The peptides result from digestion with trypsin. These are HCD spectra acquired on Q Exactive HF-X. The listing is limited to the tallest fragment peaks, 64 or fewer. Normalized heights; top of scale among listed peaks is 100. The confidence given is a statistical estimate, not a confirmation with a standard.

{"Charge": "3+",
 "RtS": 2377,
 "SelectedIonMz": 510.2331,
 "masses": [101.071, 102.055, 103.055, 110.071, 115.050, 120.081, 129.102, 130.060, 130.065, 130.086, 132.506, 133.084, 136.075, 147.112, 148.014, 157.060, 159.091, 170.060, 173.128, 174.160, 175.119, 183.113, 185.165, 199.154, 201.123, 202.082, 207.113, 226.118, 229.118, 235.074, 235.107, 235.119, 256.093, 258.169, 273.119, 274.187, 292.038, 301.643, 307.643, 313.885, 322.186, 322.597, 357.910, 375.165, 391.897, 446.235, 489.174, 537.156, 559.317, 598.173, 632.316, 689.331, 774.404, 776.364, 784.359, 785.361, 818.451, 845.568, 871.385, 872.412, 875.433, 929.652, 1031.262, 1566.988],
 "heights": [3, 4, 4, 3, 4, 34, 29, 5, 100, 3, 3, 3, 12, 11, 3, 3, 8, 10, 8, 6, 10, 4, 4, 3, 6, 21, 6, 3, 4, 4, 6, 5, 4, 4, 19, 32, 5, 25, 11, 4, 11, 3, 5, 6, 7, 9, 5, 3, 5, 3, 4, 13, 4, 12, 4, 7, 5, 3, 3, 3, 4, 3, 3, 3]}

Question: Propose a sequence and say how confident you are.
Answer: SNAFSM[+15.9949]VSGWGDVR
Confidence: 99%

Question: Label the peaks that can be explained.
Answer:
120.081: imm(F)
159.091: imm(W)
175.119: y1
202.082: b2
256.093: b3-NH3
273.119: b3
274.187: y2
446.235: y4
632.316: y5
689.331: y6
776.364: y7
875.433: y8